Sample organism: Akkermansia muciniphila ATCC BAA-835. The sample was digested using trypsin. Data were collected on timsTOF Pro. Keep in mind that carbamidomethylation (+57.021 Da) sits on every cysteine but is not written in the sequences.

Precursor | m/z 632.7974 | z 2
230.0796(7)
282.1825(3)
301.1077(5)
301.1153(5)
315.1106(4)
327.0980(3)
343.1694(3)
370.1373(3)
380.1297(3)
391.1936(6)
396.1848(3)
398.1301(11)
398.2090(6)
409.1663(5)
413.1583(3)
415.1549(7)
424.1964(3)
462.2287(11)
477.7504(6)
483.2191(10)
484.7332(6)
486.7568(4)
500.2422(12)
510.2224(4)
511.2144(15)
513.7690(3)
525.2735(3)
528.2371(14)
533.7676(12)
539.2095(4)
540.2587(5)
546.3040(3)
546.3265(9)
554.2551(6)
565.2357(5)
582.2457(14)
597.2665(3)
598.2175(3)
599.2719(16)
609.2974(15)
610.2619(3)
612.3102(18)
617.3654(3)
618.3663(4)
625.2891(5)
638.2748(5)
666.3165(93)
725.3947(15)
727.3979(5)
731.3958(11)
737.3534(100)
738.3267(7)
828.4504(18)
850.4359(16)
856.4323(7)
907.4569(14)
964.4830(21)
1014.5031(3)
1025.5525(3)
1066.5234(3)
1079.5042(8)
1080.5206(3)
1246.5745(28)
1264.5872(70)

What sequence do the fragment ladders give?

Precursor m/z 632.7974, charge 2+, neutral mass 1263.580 Da.

The y ladder begins at 19.018 (water plus a proton) and is read from the C-terminus:
y? 391.1936: +372.1758 = a gap consistent with W + W
y? 462.2287: +71.0351 = A
y? 609.2974: +147.0687 = F
y? 666.3165: +57.0191 = G
y? 737.3534: +71.0369 = A
y? 850.4359: +113.0825 = L/I
y? 907.4569: +57.0210 = G
y? 964.4830: +57.0261 = G
y? 1079.5042: +115.0212 = D
From: last y ion; to: whole peptide (MH+); difference: 185.08 = maybe A + N, or G + Q; order not shown

b-ion ladder, read starting at the N-terminus, from a single proton (1.007):
b? 301.1153: +300.1080 = maybe H + Y, or N + W; order not shown
b? 415.1549: +114.0396 = a gap consistent with N, or G + G
b? 528.2371: +113.0822 = L/I
b? 599.2719: +71.0348 = A

Combined: {185.08}DGGLAGFA{372.1758}. These steps give only the mass of each gap. Read L as L or I.

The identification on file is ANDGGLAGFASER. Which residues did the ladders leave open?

Gap 185.08 -> AN (185.080)
Gap 372.1758 -> SER (372.176)
Calculated mass 1263.584 Da; observed 1263.580 Da.

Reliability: 0.99
Identified fragments: b3+ at 301.12 | y3+ at 391.19 | b5-NH3+ at 398.13 | b5+ at 415.15 | y4+ at 462.23 | a6+ at 500.24 | b6-H2O+ at 510.22 | b6-NH3+ at 511.21 | b6+ at 528.24 | y11++ at 540.26 | b7-NH3+ at 582.25 | b7+ at 599.27 | y5+ at 609.30 | y6+ at 666.32 | y7+ at 737.35 | y8+ at 850.44 | y9+ at 907.46 | y10+ at 964.48 | y11+ at 1079.50 | p+ at 1264.59